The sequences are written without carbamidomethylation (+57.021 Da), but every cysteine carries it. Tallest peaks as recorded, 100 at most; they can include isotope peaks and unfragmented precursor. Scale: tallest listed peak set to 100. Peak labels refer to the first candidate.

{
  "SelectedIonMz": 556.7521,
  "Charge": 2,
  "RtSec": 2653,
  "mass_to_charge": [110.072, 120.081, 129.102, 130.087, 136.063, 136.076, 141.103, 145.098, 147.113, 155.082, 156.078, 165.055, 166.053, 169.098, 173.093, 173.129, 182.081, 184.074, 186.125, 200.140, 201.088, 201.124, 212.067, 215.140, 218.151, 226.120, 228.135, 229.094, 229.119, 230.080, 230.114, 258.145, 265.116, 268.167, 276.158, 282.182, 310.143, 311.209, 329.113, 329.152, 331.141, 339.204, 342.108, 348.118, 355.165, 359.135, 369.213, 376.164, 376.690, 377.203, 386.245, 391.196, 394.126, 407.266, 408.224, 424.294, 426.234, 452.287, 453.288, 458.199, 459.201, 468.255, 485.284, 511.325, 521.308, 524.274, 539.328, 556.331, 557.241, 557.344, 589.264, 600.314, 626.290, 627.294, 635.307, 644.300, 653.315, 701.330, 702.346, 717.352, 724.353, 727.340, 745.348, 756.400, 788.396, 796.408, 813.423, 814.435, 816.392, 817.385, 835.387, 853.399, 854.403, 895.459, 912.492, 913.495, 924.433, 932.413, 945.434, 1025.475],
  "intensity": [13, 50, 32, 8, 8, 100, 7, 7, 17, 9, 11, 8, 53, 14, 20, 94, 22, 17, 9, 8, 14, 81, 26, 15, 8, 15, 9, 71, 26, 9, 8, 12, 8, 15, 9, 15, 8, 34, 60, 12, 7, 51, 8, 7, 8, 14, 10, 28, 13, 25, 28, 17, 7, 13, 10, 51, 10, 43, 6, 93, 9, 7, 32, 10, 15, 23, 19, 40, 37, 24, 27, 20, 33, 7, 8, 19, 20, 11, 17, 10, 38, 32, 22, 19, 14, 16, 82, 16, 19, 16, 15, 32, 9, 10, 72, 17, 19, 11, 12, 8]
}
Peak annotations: 182.081 is y1 +Y; 589.264 is b5; 702.346 is b6 +L; 817.385 is b7 +D; 394.126 is y3-NH3; 136.076 is imm(Y)
Shortlist:
1. KMEEALDNY | 60%
2. none of these | 40%

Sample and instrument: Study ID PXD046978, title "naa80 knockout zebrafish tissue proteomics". Taxon: Danio rerio. Tissue lysis in NP-40 buffer, reduction/alkylation, protein aggregation capture on magnetic beads, trypsin/LysC digestion, C18 desalting; nanoLC 50 cm C18, 195 min gradient, Orbitrap Exploris 480 DDA Top15 HCD. Experimental condition: material: gut; genotype: wild type. Digested with trypsin. Note that the data were acquired on Orbitrap Exploris 480 with HCD fragmentation.